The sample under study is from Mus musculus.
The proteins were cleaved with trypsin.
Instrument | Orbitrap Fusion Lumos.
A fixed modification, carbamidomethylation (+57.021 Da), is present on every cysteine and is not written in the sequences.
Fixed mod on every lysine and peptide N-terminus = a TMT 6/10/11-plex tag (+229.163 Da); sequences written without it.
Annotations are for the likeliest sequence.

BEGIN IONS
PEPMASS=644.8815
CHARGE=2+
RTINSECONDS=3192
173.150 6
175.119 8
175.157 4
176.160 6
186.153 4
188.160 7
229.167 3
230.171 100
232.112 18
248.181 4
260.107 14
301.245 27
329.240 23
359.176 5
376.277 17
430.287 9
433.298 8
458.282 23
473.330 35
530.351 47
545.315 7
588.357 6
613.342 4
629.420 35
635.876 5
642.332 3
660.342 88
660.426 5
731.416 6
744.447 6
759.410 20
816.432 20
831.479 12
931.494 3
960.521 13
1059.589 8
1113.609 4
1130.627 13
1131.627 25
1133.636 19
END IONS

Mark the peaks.
  376.277 y1+
  473.330 y2+
  530.351 y3+
  629.420 y4+
  744.447 y5+
  831.479 y6+
  960.521 y7+
  329.240 b1+
  458.282 b2+
  545.315 b3+
  660.342 b4+
  759.410 b5+
  816.432 b6+
  642.332 b4-H2O+
  301.245 a1+
  430.287 a2+
  731.416 a5+
  635.876 parent-H2O++
  230.171 cleaved tag

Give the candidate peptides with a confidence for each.
VESDVGPK
Estimated confidence: secure

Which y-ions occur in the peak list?
y1, y2, y3, y4, y5, y6 and y7.